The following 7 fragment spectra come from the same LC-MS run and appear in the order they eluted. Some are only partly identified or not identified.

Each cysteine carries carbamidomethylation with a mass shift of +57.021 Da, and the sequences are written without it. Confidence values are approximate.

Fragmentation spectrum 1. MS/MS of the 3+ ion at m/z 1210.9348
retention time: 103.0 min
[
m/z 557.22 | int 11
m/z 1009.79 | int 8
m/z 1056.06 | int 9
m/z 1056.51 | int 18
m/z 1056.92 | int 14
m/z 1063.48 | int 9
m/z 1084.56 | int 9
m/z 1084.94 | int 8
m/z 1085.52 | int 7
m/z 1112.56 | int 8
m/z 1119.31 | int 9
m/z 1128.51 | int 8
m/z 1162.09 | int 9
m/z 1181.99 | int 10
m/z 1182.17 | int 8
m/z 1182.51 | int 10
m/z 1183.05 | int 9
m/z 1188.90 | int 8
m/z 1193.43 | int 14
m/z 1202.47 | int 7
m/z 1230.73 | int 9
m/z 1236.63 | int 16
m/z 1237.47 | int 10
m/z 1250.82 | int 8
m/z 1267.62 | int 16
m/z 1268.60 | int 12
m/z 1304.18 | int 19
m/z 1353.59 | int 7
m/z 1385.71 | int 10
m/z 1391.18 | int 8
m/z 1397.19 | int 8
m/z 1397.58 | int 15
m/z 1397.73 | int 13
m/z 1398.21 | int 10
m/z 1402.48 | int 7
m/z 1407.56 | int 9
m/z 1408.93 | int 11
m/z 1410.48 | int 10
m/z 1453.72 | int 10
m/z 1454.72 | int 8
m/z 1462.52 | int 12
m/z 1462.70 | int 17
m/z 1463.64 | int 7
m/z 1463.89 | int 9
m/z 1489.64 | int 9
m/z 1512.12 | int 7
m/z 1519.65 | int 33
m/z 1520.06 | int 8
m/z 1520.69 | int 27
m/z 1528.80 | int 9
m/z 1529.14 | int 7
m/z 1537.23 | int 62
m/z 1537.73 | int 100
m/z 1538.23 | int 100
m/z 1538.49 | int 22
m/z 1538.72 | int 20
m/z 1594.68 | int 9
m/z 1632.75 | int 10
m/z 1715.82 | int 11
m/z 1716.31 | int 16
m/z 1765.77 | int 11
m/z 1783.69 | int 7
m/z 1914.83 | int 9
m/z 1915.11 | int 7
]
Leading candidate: AQDEIPALSVSRPQ(deam)TGLSFLGPEPEDLEDLYSR
Match probability: 35%
Other candidates: something else (65%)
Explained peaks: y28(2+) (1537.73), y13 (1519.65), y23(2+) (1304.18), b20(2+) (1056.51), y12 (1462.70), b12 (1267.62), y10 (1236.63), y31(2+) (1716.31), y25(2+) (1397.58), b12 M+1 (1268.60), b5 (557.22), y14 (1632.75), y10 M+1 (1237.47), y21(2+) (1182.51), y26(2+) (1453.72), y29(3+) (1063.48), y28-H2O(2+) (1528.80), b15 or y29(2+) (1594.68), b28(2+) or y27(2+) (1489.64), b21(2+) (1084.94), y12 M+1 (1463.64), y24(2+) (1353.59)

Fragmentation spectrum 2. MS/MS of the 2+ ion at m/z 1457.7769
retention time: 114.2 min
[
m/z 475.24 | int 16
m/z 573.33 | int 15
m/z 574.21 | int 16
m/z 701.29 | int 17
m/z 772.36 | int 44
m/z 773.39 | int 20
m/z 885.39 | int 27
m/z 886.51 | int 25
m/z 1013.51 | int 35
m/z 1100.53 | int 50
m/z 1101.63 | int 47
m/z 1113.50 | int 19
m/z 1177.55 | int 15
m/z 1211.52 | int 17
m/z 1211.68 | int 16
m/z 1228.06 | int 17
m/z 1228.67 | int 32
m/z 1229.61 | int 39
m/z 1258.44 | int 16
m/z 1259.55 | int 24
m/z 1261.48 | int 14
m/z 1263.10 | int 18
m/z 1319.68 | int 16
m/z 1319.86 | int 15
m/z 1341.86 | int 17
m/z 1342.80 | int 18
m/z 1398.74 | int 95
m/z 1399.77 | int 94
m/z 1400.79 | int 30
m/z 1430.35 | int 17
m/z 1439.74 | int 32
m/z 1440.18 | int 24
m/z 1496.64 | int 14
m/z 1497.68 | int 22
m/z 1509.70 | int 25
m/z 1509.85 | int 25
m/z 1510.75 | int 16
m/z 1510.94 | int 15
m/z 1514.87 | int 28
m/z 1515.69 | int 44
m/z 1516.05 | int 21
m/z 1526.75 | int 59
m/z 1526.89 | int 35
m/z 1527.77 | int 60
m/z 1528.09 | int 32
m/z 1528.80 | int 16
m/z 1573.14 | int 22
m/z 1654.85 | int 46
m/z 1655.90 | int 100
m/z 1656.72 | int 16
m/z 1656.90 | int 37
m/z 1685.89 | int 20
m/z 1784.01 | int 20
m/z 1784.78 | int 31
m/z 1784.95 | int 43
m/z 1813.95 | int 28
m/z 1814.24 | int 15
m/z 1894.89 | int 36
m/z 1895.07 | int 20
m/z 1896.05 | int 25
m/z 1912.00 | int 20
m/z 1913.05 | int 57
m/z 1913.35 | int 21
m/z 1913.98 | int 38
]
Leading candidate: FQLAVEALEQEKQ(deam)GLQSQIAQVLEGR at M+1
Match probability: 50%
Other candidates: FQLAVEALEQEKQGLQ(deam)SQIAQVLEGR at M+1 (20%); FQLAVEALEQ(deam)EKQGLQSQIAQVLEGR at M+1 (15%)
Explained peaks (best match): y15 (1655.90), y13 (1398.74), y13 M+1 (1399.77), y14 (1527.77), y17 (1913.05), y10 (1100.53), y7 (772.36), b13 (1515.69), y16 (1784.95), y9 (1013.51), y11 (1228.67), b16 (1813.95), y8 (885.39), y14-H2O (1509.85), b13-H2O (1497.68), y7 M+1 (773.39), b15 (1685.89), y20(2+) (1113.50), y23(2+) (1263.10), y11-NH3 or b22-H2O(2+) (1211.52), y12 or b24(2+) (1341.86), y6 (701.29), y15 M+1 (1656.72), y24(2+) (1319.68), y5 (573.33)

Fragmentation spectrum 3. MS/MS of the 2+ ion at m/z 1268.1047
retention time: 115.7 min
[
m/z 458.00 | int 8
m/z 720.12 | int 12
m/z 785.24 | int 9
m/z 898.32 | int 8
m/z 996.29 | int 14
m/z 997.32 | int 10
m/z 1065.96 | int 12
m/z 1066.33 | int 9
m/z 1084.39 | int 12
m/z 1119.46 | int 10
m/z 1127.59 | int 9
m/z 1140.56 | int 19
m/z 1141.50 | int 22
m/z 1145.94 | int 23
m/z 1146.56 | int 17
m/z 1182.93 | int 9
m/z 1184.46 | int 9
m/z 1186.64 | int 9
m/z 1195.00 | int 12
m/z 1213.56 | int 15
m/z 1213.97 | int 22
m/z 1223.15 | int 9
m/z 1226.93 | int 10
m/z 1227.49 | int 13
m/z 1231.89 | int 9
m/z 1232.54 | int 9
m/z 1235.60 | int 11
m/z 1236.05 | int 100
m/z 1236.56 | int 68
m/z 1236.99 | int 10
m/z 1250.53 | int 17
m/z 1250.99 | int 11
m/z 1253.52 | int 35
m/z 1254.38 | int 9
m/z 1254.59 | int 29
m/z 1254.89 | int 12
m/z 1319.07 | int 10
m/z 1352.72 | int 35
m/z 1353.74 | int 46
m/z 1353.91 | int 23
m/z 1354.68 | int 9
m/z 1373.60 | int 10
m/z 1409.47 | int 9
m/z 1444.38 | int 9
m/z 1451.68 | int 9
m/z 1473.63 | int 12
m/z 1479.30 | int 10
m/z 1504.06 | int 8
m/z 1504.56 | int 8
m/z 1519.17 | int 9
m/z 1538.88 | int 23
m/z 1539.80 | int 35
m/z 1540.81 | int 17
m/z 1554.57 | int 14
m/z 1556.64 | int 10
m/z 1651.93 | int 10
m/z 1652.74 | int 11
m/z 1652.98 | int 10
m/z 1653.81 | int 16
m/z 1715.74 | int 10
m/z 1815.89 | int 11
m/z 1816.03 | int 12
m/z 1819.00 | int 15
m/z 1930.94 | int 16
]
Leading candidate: none found

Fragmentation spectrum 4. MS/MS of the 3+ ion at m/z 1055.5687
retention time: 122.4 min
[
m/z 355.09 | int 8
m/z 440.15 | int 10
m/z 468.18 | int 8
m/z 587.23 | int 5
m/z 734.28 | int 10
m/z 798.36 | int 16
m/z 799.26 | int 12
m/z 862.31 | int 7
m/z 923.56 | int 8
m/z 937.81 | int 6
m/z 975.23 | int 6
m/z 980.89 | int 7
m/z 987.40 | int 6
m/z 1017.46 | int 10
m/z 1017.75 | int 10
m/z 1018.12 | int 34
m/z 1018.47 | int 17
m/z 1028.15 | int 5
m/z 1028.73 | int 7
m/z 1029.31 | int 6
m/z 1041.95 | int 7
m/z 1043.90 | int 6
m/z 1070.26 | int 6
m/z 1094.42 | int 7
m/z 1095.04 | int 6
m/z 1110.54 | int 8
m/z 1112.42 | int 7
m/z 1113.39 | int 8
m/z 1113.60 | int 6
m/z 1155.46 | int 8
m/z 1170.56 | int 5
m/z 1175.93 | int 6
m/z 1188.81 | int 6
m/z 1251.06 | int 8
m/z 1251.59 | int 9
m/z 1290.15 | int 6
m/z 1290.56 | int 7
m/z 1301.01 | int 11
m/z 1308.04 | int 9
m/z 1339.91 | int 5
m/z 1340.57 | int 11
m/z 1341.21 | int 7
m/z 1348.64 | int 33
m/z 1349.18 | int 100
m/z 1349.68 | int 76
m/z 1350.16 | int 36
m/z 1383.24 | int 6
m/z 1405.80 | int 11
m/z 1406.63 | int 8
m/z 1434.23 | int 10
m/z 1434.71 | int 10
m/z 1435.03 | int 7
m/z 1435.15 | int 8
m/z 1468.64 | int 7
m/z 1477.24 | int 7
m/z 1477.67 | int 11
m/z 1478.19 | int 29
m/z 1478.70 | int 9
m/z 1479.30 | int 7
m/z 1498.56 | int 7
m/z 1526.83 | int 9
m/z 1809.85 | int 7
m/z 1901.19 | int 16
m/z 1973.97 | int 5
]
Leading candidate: LPSGLPVSLLTLYLDNNKISN(deam)IPDEYFK
Match probability: 55%
Other candidates: LPSGLPVSLLTLYLDNN(deam)KISNIPDEYFK (20%); LPSGLPVSLLTLYLDN(deam)NKISNIPDEYFK (20%)
The site of the modification is ambiguous.
Explained peaks (best match): y23(2+) (1349.18), y26(2+) (1478.19), y6 (798.36), y22(2+) (1301.01), y24(2+) (1405.80), y23-H2O(2+) or y23-NH3(2+) (1340.57), y25(2+) (1434.23), y3-NH3 or a5 (440.15), b19-H2O(2+) (1017.75), y21(2+) (1251.59), b5 (468.18), b4 (355.09), y9 (1113.39), y12 (1468.64), b24(2+) (1290.56), y18(2+) (1094.42), b20(2+) (1070.26), y16(2+) (987.40), y24(3+) (937.81), y17(2+) (1043.90), y16 (1973.97)

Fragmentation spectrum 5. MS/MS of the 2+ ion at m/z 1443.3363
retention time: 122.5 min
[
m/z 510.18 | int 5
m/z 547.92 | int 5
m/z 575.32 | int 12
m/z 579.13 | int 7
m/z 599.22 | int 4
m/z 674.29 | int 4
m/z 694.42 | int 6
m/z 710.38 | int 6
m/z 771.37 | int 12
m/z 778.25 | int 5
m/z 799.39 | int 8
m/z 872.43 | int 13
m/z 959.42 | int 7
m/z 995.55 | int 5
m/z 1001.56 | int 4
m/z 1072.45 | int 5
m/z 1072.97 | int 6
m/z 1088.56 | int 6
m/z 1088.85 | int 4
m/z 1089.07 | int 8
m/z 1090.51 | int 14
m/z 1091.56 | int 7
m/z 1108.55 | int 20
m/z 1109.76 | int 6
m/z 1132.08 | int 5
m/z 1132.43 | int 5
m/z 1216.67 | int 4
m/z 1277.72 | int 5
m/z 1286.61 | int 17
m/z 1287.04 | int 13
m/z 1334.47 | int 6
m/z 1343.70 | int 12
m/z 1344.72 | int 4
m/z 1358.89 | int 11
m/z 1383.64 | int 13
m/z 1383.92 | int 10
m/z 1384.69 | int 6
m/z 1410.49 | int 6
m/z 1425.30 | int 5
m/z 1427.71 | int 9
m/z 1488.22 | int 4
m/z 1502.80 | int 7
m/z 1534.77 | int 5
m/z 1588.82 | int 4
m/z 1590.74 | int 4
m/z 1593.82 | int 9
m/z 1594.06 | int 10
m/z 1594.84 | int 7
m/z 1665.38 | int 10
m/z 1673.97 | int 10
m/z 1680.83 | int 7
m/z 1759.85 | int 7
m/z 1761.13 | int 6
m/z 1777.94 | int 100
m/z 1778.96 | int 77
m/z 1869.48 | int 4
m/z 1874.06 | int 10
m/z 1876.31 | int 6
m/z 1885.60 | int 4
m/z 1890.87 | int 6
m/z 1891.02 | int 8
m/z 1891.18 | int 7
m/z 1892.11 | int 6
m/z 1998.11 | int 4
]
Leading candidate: SLLPVLSPTSLPSPLPATLETPVPAFLK
Match probability: 99%
Precursor error: +0.5 ppm
Explained peaks: y17 (1777.94), y17 M+1 (1778.96), b11 (1108.55), y12 (1286.61), b11-H2O (1090.51), y13 (1383.64), y8 (872.43), y7 (771.37), y5 (575.32), y26(2+) (1343.70), y18-NH3 (1874.06), y15 (1594.06), y18 (1891.02), b11-H2O M+1 (1091.56), y17-H2O (1759.85), b15 (1502.80), y16 (1680.83), y21(2+) (1088.56), b7 (710.38), b5 (510.18), b10 (995.55), y22(2+) (1132.08), y6 (674.29), y9 (1001.56)

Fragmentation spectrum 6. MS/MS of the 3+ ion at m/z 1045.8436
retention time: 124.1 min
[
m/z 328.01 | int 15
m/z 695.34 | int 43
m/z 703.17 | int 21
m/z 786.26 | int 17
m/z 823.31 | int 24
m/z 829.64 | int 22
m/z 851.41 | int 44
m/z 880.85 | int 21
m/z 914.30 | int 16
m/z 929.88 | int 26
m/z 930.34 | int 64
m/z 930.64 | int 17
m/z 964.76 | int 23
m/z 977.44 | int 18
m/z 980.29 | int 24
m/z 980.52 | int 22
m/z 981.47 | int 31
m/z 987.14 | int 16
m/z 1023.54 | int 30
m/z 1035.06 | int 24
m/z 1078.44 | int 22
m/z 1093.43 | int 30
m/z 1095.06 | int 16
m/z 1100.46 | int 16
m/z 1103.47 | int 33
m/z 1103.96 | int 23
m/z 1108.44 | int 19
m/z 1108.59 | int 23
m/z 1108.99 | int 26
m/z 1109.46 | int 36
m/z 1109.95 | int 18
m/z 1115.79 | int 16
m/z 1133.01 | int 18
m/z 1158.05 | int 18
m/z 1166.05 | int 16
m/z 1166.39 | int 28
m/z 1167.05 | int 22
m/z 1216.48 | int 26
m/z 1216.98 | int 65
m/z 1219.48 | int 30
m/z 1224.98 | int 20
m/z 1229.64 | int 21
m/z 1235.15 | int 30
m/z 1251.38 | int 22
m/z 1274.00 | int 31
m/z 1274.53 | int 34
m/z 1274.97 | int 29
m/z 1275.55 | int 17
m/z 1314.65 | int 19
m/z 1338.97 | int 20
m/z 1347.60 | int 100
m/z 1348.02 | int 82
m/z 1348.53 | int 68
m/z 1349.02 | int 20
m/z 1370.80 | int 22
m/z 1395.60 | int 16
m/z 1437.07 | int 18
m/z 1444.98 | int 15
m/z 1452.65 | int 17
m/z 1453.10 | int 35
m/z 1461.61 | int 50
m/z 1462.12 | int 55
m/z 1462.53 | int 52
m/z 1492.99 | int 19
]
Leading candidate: none found

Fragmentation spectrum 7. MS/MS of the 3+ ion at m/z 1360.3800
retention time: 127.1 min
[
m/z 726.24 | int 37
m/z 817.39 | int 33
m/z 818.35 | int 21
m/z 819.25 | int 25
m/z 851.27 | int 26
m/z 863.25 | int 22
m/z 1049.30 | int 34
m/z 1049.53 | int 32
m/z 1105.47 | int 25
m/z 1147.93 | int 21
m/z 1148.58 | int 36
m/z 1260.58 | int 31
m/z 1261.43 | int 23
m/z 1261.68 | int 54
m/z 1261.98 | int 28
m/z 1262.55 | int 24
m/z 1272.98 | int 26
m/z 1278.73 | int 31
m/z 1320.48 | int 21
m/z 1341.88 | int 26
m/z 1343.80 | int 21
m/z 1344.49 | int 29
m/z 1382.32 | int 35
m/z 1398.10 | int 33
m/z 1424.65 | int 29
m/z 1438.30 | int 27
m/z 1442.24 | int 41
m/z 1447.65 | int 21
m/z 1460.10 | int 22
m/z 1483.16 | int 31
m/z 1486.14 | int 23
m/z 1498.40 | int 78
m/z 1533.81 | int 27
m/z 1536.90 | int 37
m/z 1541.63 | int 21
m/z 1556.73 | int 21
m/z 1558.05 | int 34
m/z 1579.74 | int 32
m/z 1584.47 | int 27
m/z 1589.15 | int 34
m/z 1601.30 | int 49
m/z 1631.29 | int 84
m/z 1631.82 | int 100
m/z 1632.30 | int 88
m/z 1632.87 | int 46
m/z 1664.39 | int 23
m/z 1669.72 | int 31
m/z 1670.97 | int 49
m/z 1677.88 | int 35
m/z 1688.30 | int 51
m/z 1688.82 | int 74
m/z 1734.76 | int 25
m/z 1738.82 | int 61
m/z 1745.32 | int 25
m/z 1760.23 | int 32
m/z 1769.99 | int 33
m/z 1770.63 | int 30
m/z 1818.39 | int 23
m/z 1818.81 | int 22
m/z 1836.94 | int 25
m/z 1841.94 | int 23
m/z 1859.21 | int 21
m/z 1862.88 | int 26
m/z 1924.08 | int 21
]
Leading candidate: DKAEFILPN(deam)GQEVDLPISYLTSVSSLIVWHPANPAEK
Match probability: 25%
Other candidates: DKAEFILPNGQEVDLPISYLTSVSSLIVWHPANPAEK at M+1 (25%); something else (50%)
The 1 Da shift has two readings: isotope or deamidation.
Explained peaks (best match): y30(2+) (1631.82), y31(2+) (1688.82), y11 (1261.68), b15 (1670.97), y7 (726.24), y10 (1148.58), y9 (1049.30), b7 (817.39), y23(2+) (1261.98), b17-H2O (1862.88), y32(2+) (1745.32), y16 (1734.76), y33(2+) or b33(2+) (1818.39), y8 (863.25), b12 (1343.80), b7 M+1 (818.35)

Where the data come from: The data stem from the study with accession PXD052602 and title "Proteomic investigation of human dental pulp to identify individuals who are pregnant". Taxonomy: Homo sapiens. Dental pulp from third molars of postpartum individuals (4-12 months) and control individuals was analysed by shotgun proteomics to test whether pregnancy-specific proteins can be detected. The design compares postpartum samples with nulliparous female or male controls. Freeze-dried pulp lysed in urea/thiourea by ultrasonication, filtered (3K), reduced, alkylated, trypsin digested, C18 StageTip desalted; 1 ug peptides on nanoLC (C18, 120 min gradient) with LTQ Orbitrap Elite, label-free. Sample conditions: material: dental pulp. Enzyme used for proteolysis: trypsin. MS2 spectra: CID, acquired on LTQ Orbitrap Elite. MS2 resolution: low (0.5 m/z tolerance).